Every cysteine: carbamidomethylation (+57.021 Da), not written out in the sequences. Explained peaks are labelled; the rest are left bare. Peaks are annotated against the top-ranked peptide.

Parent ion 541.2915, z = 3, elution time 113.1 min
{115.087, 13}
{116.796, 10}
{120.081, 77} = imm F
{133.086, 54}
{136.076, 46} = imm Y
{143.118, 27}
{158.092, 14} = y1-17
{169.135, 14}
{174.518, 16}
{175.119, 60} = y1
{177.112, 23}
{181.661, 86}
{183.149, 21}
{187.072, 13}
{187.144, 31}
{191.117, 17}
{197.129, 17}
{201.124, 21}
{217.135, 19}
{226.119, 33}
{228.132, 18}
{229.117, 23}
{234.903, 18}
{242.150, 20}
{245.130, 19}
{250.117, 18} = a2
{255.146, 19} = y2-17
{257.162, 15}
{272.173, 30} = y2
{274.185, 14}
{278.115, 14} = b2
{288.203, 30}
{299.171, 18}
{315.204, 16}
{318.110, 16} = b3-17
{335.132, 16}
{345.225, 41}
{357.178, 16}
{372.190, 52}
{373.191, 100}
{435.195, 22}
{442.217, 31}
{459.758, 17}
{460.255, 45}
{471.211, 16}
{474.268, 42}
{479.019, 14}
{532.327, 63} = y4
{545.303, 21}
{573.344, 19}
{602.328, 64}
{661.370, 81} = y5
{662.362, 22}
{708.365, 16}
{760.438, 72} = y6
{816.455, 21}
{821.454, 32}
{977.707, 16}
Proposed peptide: NYGVDVTIVEFLPR
Match probability: 99%
Mods: none | Elemental formula: C75H116N18O22 | Calculated mass: 1620.8512 Da | Matched intensity: 29% | Bonds covered: 6 of 13 | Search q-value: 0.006 | Protein match: Dihydrolipoyl dehydrogenase (lpdC, P9WHH9) | Residues: 192-205

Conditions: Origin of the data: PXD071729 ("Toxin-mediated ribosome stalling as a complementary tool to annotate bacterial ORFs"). The specimen is from Mycobacterium tuberculosis H37Rv. The study uses induction of the ribosome-stalling toxin VapC4 in Mycobacterium tuberculosis to find newly synthesized proteins and help annotate open reading frames. A vapC4 expression plasmid was induced (or not) with anhydrotetracycline in a parental strain and a vapBC4 deletion strain, and nascent proteins were labelled and enriched. Digested with trypsin. Mass spectrometer used: Orbitrap Eclipse.